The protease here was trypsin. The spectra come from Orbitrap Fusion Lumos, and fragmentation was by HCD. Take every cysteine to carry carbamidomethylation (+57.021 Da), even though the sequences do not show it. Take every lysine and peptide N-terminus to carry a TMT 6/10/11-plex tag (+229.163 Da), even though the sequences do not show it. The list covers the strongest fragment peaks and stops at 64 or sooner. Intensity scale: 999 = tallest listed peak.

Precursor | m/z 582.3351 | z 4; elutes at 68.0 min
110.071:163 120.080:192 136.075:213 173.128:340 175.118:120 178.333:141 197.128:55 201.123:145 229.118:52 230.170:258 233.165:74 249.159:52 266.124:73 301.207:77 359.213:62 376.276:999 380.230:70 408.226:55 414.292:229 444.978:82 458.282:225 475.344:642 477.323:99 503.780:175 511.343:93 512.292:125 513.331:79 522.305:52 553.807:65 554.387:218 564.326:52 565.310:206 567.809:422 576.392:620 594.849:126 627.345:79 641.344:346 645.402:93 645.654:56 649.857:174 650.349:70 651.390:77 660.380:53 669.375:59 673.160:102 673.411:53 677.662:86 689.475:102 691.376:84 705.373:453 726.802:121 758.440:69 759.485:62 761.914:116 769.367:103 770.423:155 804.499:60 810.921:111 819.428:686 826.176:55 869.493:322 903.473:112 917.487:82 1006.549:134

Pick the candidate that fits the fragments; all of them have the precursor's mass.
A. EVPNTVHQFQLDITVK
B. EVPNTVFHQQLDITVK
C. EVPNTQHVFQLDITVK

A

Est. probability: 0.99
Labelled peaks: 376.276 is y1; 475.344 is y2; 576.392 is y3; 689.475 is y4; 804.499 is y5; 359.213 is b1; 458.282 is b2; 669.375 is b4; 770.423 is b5; 869.493 is b6; 1006.549 is b7; 503.780 is b7^2; 567.809 is b8^2; 641.344 is b9^2; 705.373 is b10^2; 761.914 is b11^2; 819.428 is b12^2; 810.921 is b12-NH3^2; 917.487 is b14-H2O^2; 173.128 is int(TV-CO); 197.128 is int(VP); 201.123 is int(TV); 229.118 is int(LD); 266.124 is int(HQ); 110.071 is imm(H); 120.080 is imm(F); 230.170 is whole tag